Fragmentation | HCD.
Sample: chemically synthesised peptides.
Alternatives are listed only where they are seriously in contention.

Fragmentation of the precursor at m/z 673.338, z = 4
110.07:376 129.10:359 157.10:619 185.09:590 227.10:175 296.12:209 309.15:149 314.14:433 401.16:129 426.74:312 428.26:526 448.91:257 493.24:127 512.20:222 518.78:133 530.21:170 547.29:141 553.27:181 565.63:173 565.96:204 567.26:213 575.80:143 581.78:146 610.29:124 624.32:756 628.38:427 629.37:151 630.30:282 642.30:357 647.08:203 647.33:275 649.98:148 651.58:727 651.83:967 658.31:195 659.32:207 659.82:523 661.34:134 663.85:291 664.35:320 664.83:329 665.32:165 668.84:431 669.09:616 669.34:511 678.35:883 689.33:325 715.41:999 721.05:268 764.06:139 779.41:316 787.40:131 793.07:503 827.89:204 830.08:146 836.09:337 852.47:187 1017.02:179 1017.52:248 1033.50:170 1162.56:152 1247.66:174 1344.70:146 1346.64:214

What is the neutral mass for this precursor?
2689.323 Da, the result of (m/z minus 1.00728) times 4.

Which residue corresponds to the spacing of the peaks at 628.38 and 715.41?
A difference of 87.03 is observed; it matches serine (S), residue mass 87.03.

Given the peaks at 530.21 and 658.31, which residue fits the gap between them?
Subtraction gives 128.10, which matches the residue mass of lysine (K) (128.09).

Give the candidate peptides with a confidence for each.
- SPESEKPGPSHGGVPPGGPSHSSLPVGR (confident)

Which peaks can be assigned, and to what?
y4 428.26
y6 628.38
y7 715.41
y8 852.47
y8^2 426.74
y10^2 518.78
y11^2 547.29
y12^2 575.80
y13 1247.66
y14 1344.70
y14^3 448.91
y17^2 779.41
y18^3 565.63
y22^2 1017.02
y22^3 678.35
y23^3 721.05
y24^3 764.06
y25^3 793.07
y26^3 836.09
y27^4 651.58
b2 185.09
b3 314.14
b4 401.16
b5 530.21
b6 658.31
b11^2 567.26
b14 1346.64
b18^2 827.89
b21^3 659.32
y14-18^2 663.85
b3-18 296.12
b5-18 512.20
a2 157.10
precursor-18^4 668.84
precursor-17^4 669.09
int PE 227.10
int PPGG 309.15
int PPGGPS 493.24
immonium H 110.07
y18^3 iso1 565.96
y27^4 iso1 651.83
y14-18^2 iso1 664.35
precursor-17^4 iso1 669.34
y22^2 iso1 1017.52